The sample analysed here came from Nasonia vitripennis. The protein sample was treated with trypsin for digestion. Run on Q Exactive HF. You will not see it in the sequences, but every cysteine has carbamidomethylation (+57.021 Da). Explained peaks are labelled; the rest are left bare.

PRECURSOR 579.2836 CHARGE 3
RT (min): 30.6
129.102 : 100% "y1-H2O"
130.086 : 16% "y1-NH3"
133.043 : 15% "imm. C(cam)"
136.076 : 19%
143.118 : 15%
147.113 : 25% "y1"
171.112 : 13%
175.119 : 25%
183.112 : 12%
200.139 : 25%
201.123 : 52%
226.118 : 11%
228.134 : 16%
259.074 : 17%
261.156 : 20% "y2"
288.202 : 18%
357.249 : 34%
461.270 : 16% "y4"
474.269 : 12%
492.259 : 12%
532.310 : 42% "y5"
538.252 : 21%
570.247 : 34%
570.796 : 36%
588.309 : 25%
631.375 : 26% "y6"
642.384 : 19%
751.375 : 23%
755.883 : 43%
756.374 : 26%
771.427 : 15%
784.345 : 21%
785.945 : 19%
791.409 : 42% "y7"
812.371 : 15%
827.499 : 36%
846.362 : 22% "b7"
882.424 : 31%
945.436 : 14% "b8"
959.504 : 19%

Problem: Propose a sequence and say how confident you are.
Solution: LKEGECEVCVATVNK, very strong, 99%

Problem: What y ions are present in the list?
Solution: y1, y2, y4, y5, y6 and y7.

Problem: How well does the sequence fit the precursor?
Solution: From the calculated m/z, 579.2833, an error of +0.5 ppm follows.